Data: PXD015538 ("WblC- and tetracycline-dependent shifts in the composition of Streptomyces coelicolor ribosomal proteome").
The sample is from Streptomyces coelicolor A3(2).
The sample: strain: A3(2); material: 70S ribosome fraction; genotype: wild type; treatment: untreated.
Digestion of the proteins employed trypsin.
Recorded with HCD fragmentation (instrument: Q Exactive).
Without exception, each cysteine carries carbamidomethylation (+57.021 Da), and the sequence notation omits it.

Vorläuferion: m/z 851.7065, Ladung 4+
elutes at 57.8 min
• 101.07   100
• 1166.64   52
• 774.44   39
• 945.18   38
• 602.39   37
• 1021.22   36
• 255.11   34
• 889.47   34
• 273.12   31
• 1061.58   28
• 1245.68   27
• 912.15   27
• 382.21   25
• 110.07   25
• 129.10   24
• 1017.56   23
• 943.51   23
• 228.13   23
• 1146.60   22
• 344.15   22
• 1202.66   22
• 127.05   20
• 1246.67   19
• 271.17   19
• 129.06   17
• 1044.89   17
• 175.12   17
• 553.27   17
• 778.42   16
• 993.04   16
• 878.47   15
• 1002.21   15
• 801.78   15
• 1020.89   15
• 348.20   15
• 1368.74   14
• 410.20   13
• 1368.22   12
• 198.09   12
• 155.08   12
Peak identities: 101.07 -> imm. Q; 110.07 -> imm. H; 127.05 -> b2-H2O; 129.06 -> int(AG); 175.12 -> y1; 228.13 -> int(VQ); 255.11 -> b3-H2O; 273.12 -> b3; 344.15 -> b4; 348.20 -> int(PIH); 553.27 -> b7-H2O; 602.39 -> y5; 774.44 -> y7; 801.78 -> y22+++; 878.47 -> y24+++; 889.47 -> y8; 912.15 -> y25+++; 943.51 -> y17++; 945.18 -> y26+++; 993.04 -> y18++; 1017.56 -> y9; 1020.89 -> y29+++; 1021.22 -> y29+++ iso1; 1061.58 -> y19++; 1146.60 -> y10; 1166.64 -> y21++
Candidates, best first:
  GSQAGGIVTTEAPIHVSNVQLVVEKDGN(+0.98)KVVTR 98%
Modified residues: deamidation on N28 | Calculated monoisotopic mass: 3402.8107 Da | Precursor error: -4.1 ppm | Matched intensity: 75% | Bonds covered: 16 of 32 | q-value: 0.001 | Residues whose order the peaks leave open: G1-Q3, G5-I7, T10-E11, P13-I14, S17-V23, G27-N28, K29-T32